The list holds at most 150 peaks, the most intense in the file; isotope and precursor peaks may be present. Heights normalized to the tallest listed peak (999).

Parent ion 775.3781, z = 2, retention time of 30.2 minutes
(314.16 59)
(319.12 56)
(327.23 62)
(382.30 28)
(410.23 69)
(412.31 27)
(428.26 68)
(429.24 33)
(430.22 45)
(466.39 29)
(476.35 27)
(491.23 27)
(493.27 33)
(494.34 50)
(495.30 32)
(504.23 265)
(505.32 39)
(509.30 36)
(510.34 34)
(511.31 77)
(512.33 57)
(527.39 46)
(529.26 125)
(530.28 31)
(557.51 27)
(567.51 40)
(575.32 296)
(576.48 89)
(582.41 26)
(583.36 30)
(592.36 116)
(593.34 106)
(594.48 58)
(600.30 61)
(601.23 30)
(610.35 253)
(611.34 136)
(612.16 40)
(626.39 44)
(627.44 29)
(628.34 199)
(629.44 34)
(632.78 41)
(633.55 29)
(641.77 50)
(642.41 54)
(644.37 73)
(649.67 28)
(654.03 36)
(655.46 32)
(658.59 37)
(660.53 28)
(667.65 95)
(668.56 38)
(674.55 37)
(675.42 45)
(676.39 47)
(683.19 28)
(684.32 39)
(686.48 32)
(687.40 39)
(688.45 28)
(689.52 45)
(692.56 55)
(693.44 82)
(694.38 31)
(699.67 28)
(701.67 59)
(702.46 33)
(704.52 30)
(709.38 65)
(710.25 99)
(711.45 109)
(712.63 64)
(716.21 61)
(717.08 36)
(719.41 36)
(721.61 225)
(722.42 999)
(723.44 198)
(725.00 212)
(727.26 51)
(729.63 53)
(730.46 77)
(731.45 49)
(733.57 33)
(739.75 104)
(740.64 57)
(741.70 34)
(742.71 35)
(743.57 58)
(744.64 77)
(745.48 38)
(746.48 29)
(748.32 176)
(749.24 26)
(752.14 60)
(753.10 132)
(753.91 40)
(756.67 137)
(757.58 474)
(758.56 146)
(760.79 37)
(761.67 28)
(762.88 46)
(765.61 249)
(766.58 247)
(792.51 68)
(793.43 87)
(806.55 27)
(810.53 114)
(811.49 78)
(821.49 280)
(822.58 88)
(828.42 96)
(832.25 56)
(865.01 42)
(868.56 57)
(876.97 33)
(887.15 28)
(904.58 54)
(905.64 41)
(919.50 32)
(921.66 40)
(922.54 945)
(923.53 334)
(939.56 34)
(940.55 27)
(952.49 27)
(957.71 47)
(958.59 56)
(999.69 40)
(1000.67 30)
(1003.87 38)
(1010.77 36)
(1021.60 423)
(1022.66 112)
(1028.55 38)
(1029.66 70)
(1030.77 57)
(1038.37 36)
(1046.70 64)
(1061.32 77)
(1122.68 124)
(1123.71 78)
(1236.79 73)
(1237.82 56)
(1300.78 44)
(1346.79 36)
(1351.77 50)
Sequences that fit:
- TPDNTVTVFAGQD(+57.02)K (leaning, 70%)
Measured neutral mass: 1548.742 Da
Peak identities:
319.12,y2
504.23,y4
575.32,y5
722.42,y6
821.49,y7
922.54,y8
1021.60,y9
1122.68,y10
1351.77,y12
725.00,y13^2
314.16,b3
428.26,b4
529.26,b5
628.34,b6
828.42,b8
430.22,y3-NH3
410.23,b4-H2O
610.35,b6-H2O
711.45,b7-H2O
810.53,b8-H2O
1028.55,b10-H2O
505.32,y4 iso1
530.28,b5 iso1
576.48,y5 iso1
629.44,b6 iso1
712.63,b7-H2O iso1
723.44,y6 iso1
822.58,y7 iso1
923.53,y8 iso1
1022.66,y9 iso1
1123.71,y10 iso1

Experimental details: The sample material stems from Bacillus subtilis subsp. subtilis str. 168. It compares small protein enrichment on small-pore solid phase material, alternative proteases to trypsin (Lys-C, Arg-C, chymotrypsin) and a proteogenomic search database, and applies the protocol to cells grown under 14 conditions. The protease used was trypsin. Which fragmentation method? CID. Low-resolution MS/MS; allow 0.5 m/z on fragment masses.